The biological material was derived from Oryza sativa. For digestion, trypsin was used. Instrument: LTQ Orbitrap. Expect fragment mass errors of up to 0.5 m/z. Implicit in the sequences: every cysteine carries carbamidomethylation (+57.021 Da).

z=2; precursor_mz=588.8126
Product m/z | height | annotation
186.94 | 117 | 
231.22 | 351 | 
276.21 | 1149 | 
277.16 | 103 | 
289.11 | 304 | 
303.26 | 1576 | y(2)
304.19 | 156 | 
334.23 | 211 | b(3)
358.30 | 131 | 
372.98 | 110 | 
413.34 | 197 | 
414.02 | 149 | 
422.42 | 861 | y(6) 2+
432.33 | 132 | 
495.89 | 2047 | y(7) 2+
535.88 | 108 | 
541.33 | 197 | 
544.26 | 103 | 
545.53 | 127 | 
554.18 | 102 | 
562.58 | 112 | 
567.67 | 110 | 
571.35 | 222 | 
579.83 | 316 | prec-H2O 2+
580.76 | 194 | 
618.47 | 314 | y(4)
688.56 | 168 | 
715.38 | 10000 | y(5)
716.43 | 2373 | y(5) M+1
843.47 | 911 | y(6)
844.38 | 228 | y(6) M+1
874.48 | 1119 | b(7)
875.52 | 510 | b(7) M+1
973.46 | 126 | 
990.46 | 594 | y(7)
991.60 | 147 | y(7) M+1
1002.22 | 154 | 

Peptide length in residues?
It contains 9 residues.

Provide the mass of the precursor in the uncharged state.
That works out to 1175.611 Da: (m/z − 1.00728) × 2.

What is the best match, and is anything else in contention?
SVFKPWEQR (0.99)

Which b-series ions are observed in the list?
b3 and b7.

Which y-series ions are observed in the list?
y2, y4, y5, y6 and y7.

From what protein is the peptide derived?
Os01g0559000 protein (B1144D11.37-1, A0A8J8YJH4), residues 42 to 50; number of other genes with the same peptide: 1.

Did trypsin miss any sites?
Count: 0.